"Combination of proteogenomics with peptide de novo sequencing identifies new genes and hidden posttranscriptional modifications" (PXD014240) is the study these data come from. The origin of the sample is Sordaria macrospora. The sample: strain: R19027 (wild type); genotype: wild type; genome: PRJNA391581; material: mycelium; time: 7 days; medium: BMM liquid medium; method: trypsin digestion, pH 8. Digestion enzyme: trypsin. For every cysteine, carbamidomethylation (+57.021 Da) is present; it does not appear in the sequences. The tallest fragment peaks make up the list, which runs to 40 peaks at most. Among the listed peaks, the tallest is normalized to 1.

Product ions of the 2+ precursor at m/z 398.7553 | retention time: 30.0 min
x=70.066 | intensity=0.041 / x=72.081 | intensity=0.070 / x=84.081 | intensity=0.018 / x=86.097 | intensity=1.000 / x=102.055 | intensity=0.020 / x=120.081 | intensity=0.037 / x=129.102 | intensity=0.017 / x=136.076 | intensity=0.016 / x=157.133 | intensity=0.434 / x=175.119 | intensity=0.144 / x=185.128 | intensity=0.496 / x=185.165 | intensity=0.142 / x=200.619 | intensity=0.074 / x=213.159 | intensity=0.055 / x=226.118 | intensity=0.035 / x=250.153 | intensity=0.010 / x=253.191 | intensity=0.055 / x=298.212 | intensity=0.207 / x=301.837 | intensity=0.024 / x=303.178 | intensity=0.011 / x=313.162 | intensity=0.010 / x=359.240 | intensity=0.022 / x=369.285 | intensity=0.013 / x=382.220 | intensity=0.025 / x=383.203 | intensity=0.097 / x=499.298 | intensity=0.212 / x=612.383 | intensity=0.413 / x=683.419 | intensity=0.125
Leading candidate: LALVPQR [99%]
Chemical formula: C36H65N11O9
Monoisotopic mass: 795.4967 Da
Precursor mass error: -0.8 ppm
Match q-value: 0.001
Protein match: Uncharacterized protein (SMACR_06753, A0A8S8ZNJ7)
Residues: 257-263
Order not fixed by the main ion series: V4-P5
Labelled peaks: y(1) 175.119, y(2) 303.178, y(4) 499.298, y(4)(2+) 250.153, y(5) 612.383, y(6) 683.419, b(2) 185.128, b(3) 298.212, y(3)-H2O 382.220, y(3)-NH3 383.203, a(2) 157.133, internal LV-CO 185.165, internal LV 213.159, internal PQ 226.118, immonium P 70.066, immonium V 72.081, immonium L/I 86.097